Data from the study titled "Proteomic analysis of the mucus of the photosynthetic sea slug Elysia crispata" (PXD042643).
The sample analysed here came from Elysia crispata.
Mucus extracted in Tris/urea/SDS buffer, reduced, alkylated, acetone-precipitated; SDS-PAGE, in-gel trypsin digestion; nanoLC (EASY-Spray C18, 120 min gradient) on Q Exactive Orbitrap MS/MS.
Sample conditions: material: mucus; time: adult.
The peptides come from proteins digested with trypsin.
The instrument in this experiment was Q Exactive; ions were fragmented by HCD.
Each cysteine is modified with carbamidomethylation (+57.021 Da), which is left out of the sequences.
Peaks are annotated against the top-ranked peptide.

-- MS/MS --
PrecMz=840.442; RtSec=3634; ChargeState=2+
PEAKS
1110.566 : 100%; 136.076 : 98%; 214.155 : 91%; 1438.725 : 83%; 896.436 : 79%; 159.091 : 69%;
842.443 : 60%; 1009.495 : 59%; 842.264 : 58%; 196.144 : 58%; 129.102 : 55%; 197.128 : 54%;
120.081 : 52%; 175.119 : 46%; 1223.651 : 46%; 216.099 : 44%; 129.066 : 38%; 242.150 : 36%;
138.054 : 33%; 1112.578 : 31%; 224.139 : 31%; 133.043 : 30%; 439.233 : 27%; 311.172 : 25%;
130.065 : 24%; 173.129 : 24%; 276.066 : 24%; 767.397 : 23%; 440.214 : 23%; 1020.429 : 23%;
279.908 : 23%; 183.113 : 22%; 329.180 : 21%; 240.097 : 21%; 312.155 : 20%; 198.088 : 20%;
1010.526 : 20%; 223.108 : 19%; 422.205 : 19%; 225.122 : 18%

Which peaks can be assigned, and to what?
175.119 -> y1, 767.397 -> y6, 896.436 -> y7, 1009.495 -> y8, 1110.566 -> y9, 1223.651 -> y10, 1438.725 -> y12, 242.150 -> b2, 329.180 -> b3, 224.139 -> b2-H2O, 225.122 -> b2-NH3, 311.172 -> b3-H2O, 312.155 -> b3-NH3, 439.233 -> b4-H2O, 440.214 -> b4-NH3, 214.155 -> a2, 198.088 -> internal SQ-H2O, 216.099 -> internal SQ, 120.081 -> Imm-F

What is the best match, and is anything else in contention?
QISQLTIEQSMFVR
Estimated probability: 99%
Runners-up: none found

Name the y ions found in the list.
y1, y6, y7, y8, y9, y10 and y12.

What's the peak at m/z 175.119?
mz=175.119; ion=y1; description=the last residue (R), charge 1+

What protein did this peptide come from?
VWFD domain-containing protein (RRG08_056551, A0AAE1CXK0), residues 352 to 365.

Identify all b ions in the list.
b2 and b3.